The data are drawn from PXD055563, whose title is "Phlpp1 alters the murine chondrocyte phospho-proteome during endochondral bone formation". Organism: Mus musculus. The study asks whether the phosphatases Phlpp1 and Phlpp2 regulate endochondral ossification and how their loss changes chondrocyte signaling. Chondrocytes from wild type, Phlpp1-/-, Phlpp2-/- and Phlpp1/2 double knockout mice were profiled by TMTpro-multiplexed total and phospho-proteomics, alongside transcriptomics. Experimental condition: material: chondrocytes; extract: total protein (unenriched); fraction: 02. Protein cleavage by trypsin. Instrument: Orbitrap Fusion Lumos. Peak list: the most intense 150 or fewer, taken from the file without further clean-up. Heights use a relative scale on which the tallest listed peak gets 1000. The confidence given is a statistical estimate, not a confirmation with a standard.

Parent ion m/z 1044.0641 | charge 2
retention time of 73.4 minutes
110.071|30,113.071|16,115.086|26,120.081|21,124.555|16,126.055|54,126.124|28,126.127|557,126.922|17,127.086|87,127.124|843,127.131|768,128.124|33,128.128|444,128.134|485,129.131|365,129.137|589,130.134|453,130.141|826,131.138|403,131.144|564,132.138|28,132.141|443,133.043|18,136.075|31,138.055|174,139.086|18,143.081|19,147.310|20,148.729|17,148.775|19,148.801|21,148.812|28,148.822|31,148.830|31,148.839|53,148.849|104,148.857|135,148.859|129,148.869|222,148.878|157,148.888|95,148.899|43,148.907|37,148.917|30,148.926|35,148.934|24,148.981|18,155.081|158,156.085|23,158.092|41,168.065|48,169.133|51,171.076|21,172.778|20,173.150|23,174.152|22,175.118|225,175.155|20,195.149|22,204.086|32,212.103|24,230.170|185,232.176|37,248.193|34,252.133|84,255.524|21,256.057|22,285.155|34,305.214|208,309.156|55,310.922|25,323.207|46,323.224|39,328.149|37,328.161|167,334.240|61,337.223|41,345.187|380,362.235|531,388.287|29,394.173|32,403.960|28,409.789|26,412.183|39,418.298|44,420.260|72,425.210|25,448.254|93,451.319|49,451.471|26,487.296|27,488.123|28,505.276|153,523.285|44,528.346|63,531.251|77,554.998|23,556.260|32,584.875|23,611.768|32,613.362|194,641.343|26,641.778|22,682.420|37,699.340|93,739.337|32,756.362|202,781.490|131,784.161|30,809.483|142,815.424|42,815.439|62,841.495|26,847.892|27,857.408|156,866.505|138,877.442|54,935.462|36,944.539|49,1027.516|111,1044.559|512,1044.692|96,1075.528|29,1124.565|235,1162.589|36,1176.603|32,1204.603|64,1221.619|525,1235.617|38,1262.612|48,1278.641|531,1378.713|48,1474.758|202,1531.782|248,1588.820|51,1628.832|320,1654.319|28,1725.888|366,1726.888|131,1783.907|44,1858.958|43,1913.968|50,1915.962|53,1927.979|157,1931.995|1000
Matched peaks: reporter 127.124, reporter 130.141, reporter 127.131, reporter 129.137, reporter 131.144, reporter 126.127, b(1) 362.235, y(14) 1278.641, y(13) 1221.619, reporter 128.134, reporter 130.134, reporter 128.128, reporter 132.141, reporter 131.138, y(3) 345.187, y(19) 1725.888, reporter 129.131, y(18) 1628.832, y(17) 1531.782, y(12) 1124.565, y(1) 175.118, whole tag 305.214, y(8) 756.362, y(16) 1474.758, b(4) 613.362, y(3)-NH3 328.161, int PG 155.081, y(9) 857.408, int PPGPVG 505.276, b(6) 809.483, b(7) 866.505, a(6) 781.490, y(19) isotope 1726.888, y(11) 1027.516, y(7) 699.340, int PPGPV 448.254, int PG-CO 127.086, int PPG 252.133, y(5) 531.251, y(13)-NH3 1204.603, a(3) 528.346, a(1) 334.240, int GPPG 309.156, int PPGLTG 523.285, y(1)-NH3 158.092, reporter 128.124, y(8)-NH3 739.337, reporter 126.124, reporter 132.138, int PG isotope 156.085, int P[Oxidation]G 171.076, int P[Oxidation]G-CO 143.081
Peptide call: [TMTpro]-GPPGPVGPPGLTGPAGEP[Oxidation]GR (confidence 75%)
Precursor neutral mass: 2086.114 Da